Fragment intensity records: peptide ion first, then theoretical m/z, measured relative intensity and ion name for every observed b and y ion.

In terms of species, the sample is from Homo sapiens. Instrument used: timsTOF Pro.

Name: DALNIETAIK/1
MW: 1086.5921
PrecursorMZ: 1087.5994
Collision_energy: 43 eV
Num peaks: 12
414.198 40 b4
432.282 47 y4
527.282 39 b5
561.324 65 y5
656.325 37 b6
674.408 100 y6
757.373 54 b7
788.451 58 y7
828.410 96 b8
901.535 91 y8
941.494 21 b9
972.572 19 y9

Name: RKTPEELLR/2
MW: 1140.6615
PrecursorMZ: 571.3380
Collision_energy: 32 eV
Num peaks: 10
401.287 84 y3
530.330 34 y4
612.346 70 b5
659.372 40 y5
741.389 78 b6
756.425 65 y6
854.473 13 b7
857.473 100 y7
967.557 68 b8
985.568 44 y8

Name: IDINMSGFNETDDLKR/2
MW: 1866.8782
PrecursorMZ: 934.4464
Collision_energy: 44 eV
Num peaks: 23
229.118 26 b2
303.214 30 y2
342.202 14 b3
416.298 51 y3
456.245 100 b4
531.325 35 y4
587.286 78 b5
646.352 35 y5
674.318 25 b6
731.339 31 b7
747.400 55 y6
876.442 45 y7
878.408 32 b8
990.485 35 y8
992.451 23 b9
1121.493 30 b10
1137.553 6 y9
1194.575 54 y10
1281.607 53 y11
1337.568 14 b12
1412.647 31 y12
1452.595 18 b13
1526.690 16 y13

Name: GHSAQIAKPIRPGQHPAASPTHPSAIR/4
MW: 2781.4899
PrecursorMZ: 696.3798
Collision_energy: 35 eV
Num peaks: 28
282.120 77 b3
353.157 15 b4
359.240 14 y3
439.746 100 y8²⁺
446.272 86 y4
481.215 52 b5
518.780 84 y10²⁺
543.325 45 y5
594.299 34 b6
602.825 100 y12²⁺
657.375 95 b13²⁺
665.337 15 b7
671.355 52 y13²⁺
680.384 56 y6
721.405 74 b14²⁺
781.432 27 y7
789.934 92 b15²⁺
793.432 14 b8
873.979 56 b17²⁺
878.484 27 y8
890.484 27 b9
965.516 73 y9
995.540 16 y19²⁺
1036.553 48 y10
1052.064 55 b21²⁺
1095.106 77 y21²⁺
1107.591 70 y11
1159.669 30 b11

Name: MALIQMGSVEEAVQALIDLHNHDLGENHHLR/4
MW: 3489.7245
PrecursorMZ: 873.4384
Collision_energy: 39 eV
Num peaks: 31
203.085 100 b2
316.169 78 b3
425.262 46 y3
429.253 28 b4
488.260 11 y8²⁺
545.773 46 y9²⁺
557.312 54 b5
562.321 37 y4
671.324 31 y11²⁺
676.364 42 y5
688.352 46 b6
739.853 32 y12²⁺
745.374 19 b7
796.395 65 y13²⁺
832.406 12 b8
853.909 36 y14²⁺
862.428 9 y7
910.451 50 y15²⁺
966.993 59 y16²⁺
975.512 22 y8
1002.512 34 y17²⁺
1060.517 18 b10
1066.541 53 y18²⁺
1116.075 47 y19²⁺
1151.594 9 y20²⁺
1216.115 27 y21²⁺
1260.596 9 b12
1280.636 100 y22²⁺
1341.641 30 y11
1402.197 54 y25²⁺
1467.717 49 y26²⁺

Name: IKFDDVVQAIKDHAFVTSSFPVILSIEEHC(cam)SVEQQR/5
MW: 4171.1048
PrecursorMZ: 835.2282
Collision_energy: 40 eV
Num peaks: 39
303.178 29 y2
389.255 26 b3
409.226 34 b7²⁺
431.236 5 y3
504.282 6 b4
560.279 22 y4
565.316 11 b10²⁺
586.759 12 y9²⁺
619.309 7 b5
651.281 19 y10²⁺
659.347 12 y5
707.823 24 y11²⁺
718.377 26 b6
746.379 30 y6
751.339 100 y12²⁺
755.407 32 b13²⁺
790.925 26 b14²⁺
807.881 42 y13²⁺
817.445 5 b7
864.423 43 y14²⁺
864.459 36 b15²⁺
906.410 5 y7
913.957 37 y15²⁺
913.994 13 b16²⁺
945.504 6 b8
962.483 30 y16²⁺
964.517 28 b17²⁺
1016.541 16 b9
1036.017 14 y17²⁺
1043.469 20 y8
1051.549 12 b19²⁺
1125.084 38 b20²⁺
1129.625 7 b10
1172.511 22 y9
1173.610 17 b21²⁺
1223.144 38 b22²⁺
1301.554 22 y10
1400.690 5 y24²⁺
1414.638 35 y11

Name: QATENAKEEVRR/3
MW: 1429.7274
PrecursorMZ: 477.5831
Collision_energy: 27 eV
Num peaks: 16
215.648 19 y3²⁺
280.169 15 y4²⁺
331.220 7 y2
344.690 22 y5²⁺
408.738 16 y6²⁺
430.288 3 y3
444.257 44 y7²⁺
501.278 42 y8²⁺
559.331 14 y4
565.799 62 y9²⁺
616.323 100 y10²⁺
628.815 4 b11²⁺
651.842 37 y11²⁺
688.374 7 y5
816.469 10 y6
887.506 8 y7

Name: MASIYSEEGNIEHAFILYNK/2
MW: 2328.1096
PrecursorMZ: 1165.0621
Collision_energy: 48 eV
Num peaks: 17
261.156 100 y2
290.117 89 b3
403.201 67 b4
424.219 83 y3
537.303 56 y4
566.264 24 b5
650.387 16 y5
653.296 32 b6
782.339 54 b7
797.456 29 y6
868.493 54 y7
911.382 28 b8
968.403 54 b9
1005.552 24 y8
1082.446 32 b10
1134.594 51 y9
1195.530 26 b11

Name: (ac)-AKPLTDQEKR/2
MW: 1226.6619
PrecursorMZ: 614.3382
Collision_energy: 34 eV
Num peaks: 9
303.214 27 y2
432.257 59 y3
553.334 46 b5
560.315 54 y4
675.342 37 y5
776.390 26 y6
889.474 75 y7
925.463 56 b8
986.527 100 y8